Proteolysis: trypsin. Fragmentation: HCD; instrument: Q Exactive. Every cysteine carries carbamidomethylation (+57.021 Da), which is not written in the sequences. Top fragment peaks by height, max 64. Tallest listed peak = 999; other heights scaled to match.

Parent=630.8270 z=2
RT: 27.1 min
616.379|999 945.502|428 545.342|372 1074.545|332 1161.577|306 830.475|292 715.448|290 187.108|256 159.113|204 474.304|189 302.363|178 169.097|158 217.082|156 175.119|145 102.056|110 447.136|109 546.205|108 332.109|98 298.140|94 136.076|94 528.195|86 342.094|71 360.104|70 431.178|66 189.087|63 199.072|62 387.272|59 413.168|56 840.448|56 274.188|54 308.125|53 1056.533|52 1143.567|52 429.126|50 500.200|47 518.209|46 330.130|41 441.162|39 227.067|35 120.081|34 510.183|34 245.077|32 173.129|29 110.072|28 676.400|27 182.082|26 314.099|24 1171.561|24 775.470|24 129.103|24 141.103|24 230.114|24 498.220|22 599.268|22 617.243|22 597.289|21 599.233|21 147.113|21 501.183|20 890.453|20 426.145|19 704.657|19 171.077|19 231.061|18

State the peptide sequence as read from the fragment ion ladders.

The precursor ion at m/z 630.8270 carries charge 2+, so its neutral mass is 1259.639 Da.

Stepping through the y ions from the C-terminus, beginning from water plus a proton (19.018):
y1 175.119: +156.101 = R
y2 274.188: +99.069 = V
y3 387.272: +113.084 = L/I
y4 474.304: +87.032 = S
y5 545.342: +71.038 = A
y6 616.379: +71.037 = A
y7 715.448: +99.069 = V
y8 830.475: +115.027 = D
y9 945.502: +115.027 = D
y10 1074.545: +129.043 = E
y11 1161.577: +87.032 = S
Remainder from the last y ion to MH+: 99.07 = V

b series | from N-terminus | start H+ (1.007):
b2 187.108: +186.101 = a gap that fits S + V (order open)
b4 431.178: +244.070 = a gap that fits D + E, or M(+15.99) + P (order open)
b5 546.205: +115.027 = D

Peptide matched to the spectrum: VSEDDVAASLVR, computed mass 1259.636 Da. These steps cannot tell L from I.

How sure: firm, 99%
Peak annotations: 616.379 -> y6; 945.502 -> y9; 545.342 -> y5; 1074.545 -> y10; 1161.577 -> y11; 830.475 -> y8; 715.448 -> y7; 187.108 -> b2; 159.113 -> a2; 474.304 -> y4; 169.097 -> b2-H2O; 217.082 -> internal-SE; 175.119 -> y1; 102.056 -> E immonium; 447.136 -> internal-SEDD; 546.205 -> b5; 332.109 -> internal-SED; 298.140 -> b3-H2O; 528.195 -> b5-H2O; 342.094 -> internal-EDD-H2O; 360.104 -> internal-EDD; 431.178 -> b4; 189.087 -> internal-SE-CO; 199.072 -> internal-SE-H2O; 387.272 -> y3; 413.168 -> b4-H2O; 274.188 -> y2; 1056.533 -> y10-H2O; 1143.567 -> y11-H2O; 518.209 -> a5; 330.130 -> internal-DDV; 227.067 -> internal-ED-H2O; 245.077 -> internal-ED; 314.099 -> internal-SED-H2O; 230.114 -> internal-AAS; 231.061 -> internal-DD